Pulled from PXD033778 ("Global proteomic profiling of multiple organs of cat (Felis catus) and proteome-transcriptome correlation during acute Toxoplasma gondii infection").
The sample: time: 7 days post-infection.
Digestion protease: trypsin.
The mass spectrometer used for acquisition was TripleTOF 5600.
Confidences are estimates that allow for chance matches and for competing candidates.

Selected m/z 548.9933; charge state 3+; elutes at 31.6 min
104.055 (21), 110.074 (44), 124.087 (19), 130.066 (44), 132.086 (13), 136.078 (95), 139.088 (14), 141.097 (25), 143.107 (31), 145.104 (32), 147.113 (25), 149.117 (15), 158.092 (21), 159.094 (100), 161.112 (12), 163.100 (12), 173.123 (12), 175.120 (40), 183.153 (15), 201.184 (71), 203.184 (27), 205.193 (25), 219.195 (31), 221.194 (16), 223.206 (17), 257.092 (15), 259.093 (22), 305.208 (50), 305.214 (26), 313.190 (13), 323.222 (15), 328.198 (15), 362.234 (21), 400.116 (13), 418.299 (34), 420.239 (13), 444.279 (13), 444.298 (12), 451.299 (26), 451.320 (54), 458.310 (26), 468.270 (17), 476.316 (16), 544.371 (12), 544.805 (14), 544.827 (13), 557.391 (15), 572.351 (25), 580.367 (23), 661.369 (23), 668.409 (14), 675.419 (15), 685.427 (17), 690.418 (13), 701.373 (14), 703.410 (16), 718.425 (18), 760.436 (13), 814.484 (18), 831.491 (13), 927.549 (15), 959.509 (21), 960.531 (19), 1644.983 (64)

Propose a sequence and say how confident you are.
  [+304.2054]-RQELEQVLGIR (99%)

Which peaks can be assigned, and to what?
158.092: y1-NH3
175.120: y1
305.214: cleaved tag
328.198: y3-NH3
458.310: y4
544.805: b6^2
572.351: b2-NH3
668.409: y6-NH3
685.427: y6
690.418: a3
718.425: b3
814.484: y7
831.491: b4
927.549: y8
960.531: b5
1644.983: parent

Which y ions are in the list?
y1, y4, y6, y7 and y8.

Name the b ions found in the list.
b3, b4, b5 and b6.

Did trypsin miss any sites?
Cleavage was missed after R1, for a total of 1.

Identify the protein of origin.
DM2 domain-containing protein (SMARCD2, A0ABI7XD30), residues 482 to 492.